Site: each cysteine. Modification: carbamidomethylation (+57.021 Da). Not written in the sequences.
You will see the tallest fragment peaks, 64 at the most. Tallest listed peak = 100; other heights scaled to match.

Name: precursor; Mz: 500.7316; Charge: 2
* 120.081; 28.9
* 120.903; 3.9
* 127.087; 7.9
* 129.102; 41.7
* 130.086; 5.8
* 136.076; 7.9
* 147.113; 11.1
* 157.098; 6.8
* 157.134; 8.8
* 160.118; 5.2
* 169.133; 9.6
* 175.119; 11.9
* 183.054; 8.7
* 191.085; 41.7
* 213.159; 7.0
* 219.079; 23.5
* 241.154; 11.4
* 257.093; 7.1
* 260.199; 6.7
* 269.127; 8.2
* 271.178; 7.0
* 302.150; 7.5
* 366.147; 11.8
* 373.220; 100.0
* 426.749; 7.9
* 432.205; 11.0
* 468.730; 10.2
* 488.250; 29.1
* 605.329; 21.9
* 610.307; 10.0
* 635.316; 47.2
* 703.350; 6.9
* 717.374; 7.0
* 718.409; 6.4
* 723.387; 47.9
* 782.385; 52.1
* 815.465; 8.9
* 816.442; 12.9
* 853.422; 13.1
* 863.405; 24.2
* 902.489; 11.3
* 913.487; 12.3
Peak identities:
y1+ 175.119
y3+ 373.220
y4+ 488.250
y5+ 635.316
y6+ 782.385
y7+ 853.422
b2+ 219.079
b3+ 366.147
b3-CH4SO+ 302.150
a2+ 191.085
precursor-CH4SO++ 468.730
Imm-F 120.081
Leading candidate: M(ox)AFFDPTR
Assignment confidence: 0.99
Modified residues: oxidation on M1
Theoretical neutral mass: 999.4484 Da
Precursor error: +0.2 ppm
Matched intensity: 52%
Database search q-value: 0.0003
Neutral mass: 999.449 Da

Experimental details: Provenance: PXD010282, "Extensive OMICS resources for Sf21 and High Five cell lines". The study covers Spodoptera frugiperda and Trichoplusia ni. Conditions of this sample: strain: High Five; material: cells; extract: tryptic peptides, high pH reversed-phase prefractionated; method: MaxQuant Andromeda peak list, HCD FTMS. Digestion enzyme: trypsin. Fragments with a clear isotope pattern were recalculated as singly charged ions.